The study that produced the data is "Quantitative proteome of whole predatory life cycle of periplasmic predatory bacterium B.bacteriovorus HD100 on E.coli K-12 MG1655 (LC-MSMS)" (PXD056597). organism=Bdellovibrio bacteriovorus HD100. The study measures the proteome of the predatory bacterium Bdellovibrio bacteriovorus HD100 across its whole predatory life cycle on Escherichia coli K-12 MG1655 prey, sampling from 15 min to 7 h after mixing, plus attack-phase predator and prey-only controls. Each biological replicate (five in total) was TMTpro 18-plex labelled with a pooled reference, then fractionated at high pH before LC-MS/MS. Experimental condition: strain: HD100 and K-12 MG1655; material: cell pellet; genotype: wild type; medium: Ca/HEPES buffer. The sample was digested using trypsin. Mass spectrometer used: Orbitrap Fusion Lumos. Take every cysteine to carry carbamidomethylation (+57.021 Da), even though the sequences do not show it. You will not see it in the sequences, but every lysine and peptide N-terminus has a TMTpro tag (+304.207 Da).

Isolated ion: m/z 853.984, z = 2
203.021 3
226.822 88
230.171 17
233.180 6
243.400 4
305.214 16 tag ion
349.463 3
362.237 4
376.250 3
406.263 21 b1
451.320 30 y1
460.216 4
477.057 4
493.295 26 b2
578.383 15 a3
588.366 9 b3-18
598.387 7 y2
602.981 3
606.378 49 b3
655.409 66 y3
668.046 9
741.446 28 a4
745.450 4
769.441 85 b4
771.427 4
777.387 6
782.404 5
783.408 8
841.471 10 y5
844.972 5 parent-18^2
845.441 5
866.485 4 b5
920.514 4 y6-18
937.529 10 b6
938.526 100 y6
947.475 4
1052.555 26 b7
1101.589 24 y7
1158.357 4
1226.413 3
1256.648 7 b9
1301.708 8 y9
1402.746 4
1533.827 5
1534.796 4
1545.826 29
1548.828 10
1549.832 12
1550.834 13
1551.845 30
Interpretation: TSLYPADGFK
Est. probability: 99%
PTMs: only the fixed ones
Explained intensity: 65%
Bond coverage: 9 of 9
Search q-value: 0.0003
Protein match: Uncharacterized protein (Bd2302, Q6MKT1)
Protein positions: 259-268
Order taken from the database: none